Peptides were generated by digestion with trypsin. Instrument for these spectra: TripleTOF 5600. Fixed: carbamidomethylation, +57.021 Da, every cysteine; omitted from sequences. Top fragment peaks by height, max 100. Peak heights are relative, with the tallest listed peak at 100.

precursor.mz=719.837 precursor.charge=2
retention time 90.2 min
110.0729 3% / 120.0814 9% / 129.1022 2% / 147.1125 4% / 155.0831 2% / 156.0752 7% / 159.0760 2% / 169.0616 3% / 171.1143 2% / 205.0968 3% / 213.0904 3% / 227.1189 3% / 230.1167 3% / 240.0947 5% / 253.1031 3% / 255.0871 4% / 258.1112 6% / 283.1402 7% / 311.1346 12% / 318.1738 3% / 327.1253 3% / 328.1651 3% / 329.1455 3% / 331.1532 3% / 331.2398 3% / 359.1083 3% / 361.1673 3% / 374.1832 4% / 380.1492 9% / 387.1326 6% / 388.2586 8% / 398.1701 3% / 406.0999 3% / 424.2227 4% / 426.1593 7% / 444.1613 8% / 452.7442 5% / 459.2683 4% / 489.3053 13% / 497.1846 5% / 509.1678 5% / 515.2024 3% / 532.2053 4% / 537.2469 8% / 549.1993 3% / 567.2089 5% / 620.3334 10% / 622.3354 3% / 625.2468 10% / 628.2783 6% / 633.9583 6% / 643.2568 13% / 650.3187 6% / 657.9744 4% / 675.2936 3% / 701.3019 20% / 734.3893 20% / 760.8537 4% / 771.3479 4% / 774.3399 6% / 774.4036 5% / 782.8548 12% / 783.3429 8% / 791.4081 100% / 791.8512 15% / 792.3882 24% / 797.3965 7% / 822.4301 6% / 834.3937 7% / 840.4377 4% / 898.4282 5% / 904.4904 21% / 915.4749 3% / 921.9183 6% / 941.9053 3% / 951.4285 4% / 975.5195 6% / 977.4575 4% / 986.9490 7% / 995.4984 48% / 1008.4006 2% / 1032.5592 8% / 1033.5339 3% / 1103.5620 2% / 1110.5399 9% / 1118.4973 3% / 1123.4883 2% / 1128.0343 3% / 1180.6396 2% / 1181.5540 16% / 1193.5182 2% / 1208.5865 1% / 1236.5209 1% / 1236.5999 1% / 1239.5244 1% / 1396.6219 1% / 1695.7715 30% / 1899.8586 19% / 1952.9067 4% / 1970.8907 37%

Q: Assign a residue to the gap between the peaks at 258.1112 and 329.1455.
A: The difference is 71.0343, which corresponds to alanine (A), residue mass 71.0371.

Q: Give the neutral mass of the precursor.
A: 1437.659 Da = 2 × (m/z − 1.00728).

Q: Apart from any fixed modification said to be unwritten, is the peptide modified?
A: None to report.

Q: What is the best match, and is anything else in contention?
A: EGAADPTFLYFAH
Confidence: 0.99
Other candidates: none in contention

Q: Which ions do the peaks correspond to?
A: 110.0729: imm. H, 120.0814: imm. F, 156.0752: y1, 159.0760: a2, 169.0616: b2-H2O, 230.1167: a3, 240.0947: b3-H2O, 258.1112: b3, 311.1346: b4-H2O, 329.1455: b4, 374.1832: y3, 424.2227: int FLY, 426.1593: b5-H2O, 537.2469: y4, 650.3187: y5, 797.3965: y6, 898.4282: y7, 995.4984: y8, 1110.5399: y9, 1181.5540: y10

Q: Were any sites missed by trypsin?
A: No.

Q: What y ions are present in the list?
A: y1, y3, y4, y5, y6, y7, y8, y9 and y10.

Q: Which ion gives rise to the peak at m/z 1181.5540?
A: It is y10 at m/z 1181.5540: the last 10 residues (ADPTFLYFAH), charge 1+.